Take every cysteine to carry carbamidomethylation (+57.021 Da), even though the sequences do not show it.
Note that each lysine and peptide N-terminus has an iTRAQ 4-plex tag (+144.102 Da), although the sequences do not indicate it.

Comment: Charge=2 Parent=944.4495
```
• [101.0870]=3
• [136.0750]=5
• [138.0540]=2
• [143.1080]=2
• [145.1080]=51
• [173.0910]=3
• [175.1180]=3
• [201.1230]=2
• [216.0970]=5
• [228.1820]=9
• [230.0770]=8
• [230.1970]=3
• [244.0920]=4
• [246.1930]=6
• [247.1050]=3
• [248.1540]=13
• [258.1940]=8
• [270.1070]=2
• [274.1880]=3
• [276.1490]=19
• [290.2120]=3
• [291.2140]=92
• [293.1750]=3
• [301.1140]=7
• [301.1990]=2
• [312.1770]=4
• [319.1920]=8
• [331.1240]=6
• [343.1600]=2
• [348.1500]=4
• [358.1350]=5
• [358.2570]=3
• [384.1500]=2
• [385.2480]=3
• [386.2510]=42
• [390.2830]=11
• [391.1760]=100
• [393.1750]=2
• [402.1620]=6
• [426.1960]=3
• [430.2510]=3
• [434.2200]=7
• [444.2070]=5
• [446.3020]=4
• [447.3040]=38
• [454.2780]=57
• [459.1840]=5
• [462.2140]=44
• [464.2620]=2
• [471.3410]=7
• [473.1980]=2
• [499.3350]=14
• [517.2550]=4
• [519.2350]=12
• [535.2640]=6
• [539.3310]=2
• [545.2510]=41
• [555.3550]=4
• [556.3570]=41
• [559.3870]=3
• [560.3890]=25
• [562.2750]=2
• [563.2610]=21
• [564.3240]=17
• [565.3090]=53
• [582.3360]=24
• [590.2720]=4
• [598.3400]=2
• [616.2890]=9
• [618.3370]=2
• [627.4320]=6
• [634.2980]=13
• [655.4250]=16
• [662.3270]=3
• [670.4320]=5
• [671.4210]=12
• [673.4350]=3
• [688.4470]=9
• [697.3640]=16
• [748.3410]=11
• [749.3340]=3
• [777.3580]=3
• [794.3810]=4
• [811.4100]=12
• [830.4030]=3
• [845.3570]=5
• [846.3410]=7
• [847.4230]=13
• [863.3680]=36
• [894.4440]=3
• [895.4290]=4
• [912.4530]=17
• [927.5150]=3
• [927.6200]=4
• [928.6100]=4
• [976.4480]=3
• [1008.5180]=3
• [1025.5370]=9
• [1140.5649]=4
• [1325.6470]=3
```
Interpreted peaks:
136.0750: imm(Y)
145.1080: tag ion
173.0910: internal AT
216.0970: internal TN
230.0770: internal ND
244.0920: internal DQ
248.1540: a1+
274.1880: y1-NH3+
276.1490: b1+
291.2140: y1+
301.1140: internal AND
331.1240: internal TND
343.1600: internal NDI
358.1350: internal NDQ
391.1760: b2+
402.1620: internal TAND
434.2200: a3+
444.2070: b3-H2O+
454.2780: y2+
459.1840: internal TNDQ
462.2140: b3+
535.2640: a4+
545.2510: b4-H2O+
562.2750: y8-NH3++
563.2610: b4+
564.3240: y3-H2O+
565.3090: y3-NH3+
582.3360: y3+
616.2890: b5-H2O+
634.2980: b5+
697.3640: y4+
748.3410: b6+
794.3810: y5-NH3+
811.4100: y5+
845.3570: b7-H2O+
846.3410: b7-NH3+
863.3680: b7+
894.4440: y6-H2O+
895.4290: y6-NH3+
912.4530: y6+
976.4480: b8+
1008.5180: y7-NH3+
1025.5370: y7+
1140.5649: y8+
1325.6470: y10+
Best hit: MDATANDITNDQYK
Conf.: 99%
PTMs: only the fixed ones
Chemical formula: C73[13C]6H126N20[15N]2O29S
Calculated monoisotopic mass: 1886.8924 Da
Error: -4.2 ppm
Intensity explained: 66%
Bond coverage: 13 of 13
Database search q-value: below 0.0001
Protein match: Protein disulfide-isomerase A4 (Pdia4, P08003)
Position in protein: 576-589
Taxon: Mus musculus
Neutral mass: 1886.884 Da
Residues the ladder does not order: none

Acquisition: Species: Mus musculus. Recorded for this sample: material: sperm; itraq mix: Cmtm4 knockout and wild type. The peptides come from proteins digested with trypsin. The mass spectrometer used for acquisition was Q Exactive.